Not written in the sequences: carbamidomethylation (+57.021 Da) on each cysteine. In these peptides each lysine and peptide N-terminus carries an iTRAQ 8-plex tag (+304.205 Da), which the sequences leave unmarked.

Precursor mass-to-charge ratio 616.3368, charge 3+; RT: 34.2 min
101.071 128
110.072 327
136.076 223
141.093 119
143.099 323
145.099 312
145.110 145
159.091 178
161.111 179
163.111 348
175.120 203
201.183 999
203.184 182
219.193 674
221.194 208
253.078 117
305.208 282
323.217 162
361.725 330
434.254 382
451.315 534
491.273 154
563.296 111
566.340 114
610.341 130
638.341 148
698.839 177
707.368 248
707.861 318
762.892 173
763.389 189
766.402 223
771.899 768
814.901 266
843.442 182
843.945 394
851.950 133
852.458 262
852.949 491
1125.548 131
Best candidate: EGFQLMDRDK
Confidence: 0.99
Molecular formula: C66[13C]14H131N21[15N]2O24S
Theoretical neutral mass: 1845.9868 Da
Precursor mass error: +0.9 ppm
Bond coverage: 7 of 9
Protein: Myosin regulatory light chain 2 (C7M84_013542, B7SNI3)
Residues: 37-46
Observed mass: 1845.989 Da
Order not shown by the fragments: L5-D7
What each peak is:
- imm. Q, 101.071
- y3^2, 361.725
- b1, 434.254
- y1, 451.315
- b2, 491.273
- y2, 566.340
- a3, 610.341
- b3, 638.341
- b9^2, 698.839
- y9^2, 707.368
- b4, 766.402
- b7, 1125.548

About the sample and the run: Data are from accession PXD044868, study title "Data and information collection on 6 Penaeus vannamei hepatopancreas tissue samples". Organism of origin: Penaeus vannamei. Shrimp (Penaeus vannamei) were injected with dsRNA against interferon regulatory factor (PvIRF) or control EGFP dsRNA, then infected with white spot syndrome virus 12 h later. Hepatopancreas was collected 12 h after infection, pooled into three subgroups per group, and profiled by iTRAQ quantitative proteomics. The sample: material: hepatopancreas; treatment: white spot syndrome virus infection; time: 12 h post infection. Digestion of the proteins employed trypsin. MS used: Q Exactive HF.